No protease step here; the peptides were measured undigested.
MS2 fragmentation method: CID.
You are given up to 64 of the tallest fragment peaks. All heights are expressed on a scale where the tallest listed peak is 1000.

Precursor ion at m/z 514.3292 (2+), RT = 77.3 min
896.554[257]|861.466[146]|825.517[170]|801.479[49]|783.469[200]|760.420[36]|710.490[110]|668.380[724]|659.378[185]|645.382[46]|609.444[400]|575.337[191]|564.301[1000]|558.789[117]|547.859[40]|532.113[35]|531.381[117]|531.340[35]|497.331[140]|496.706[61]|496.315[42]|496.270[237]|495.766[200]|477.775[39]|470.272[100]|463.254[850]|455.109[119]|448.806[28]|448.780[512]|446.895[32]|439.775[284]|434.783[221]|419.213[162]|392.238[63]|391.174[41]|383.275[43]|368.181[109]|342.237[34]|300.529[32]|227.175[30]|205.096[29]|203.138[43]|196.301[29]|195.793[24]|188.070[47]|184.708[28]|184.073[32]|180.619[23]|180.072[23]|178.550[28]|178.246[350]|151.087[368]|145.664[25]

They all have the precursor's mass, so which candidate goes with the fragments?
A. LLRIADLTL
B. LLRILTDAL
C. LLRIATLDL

The answer is LLRILTDAL, option B. Per candidate, the matched b and y ions number 6 for A, 11 for B and 6 for C.

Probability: 0.99
Fragment matches: [(203.14, "y2 +AL"), (419.21, "y4 +TD"), (645.38, "y6 +IL"), (801.48, "y7 +R"), (227.18, "b2 +LL"), (383.28, "b3 +R"), (609.44, "b5 +IL"), (710.49, "b6 +T"), (825.52, "b7 +D"), (896.55, "b8 +A"), (448.78, "b8^2"), (783.47, "y7-18"), (392.24, "y7-18^2"), (439.78, "b8-18^2")]
Probable second peptide in the scan: VTYVPVTTF (2+), giving y3 368.18, b4 463.25, y5 564.30, b6 659.38, b7 760.42, b8 861.47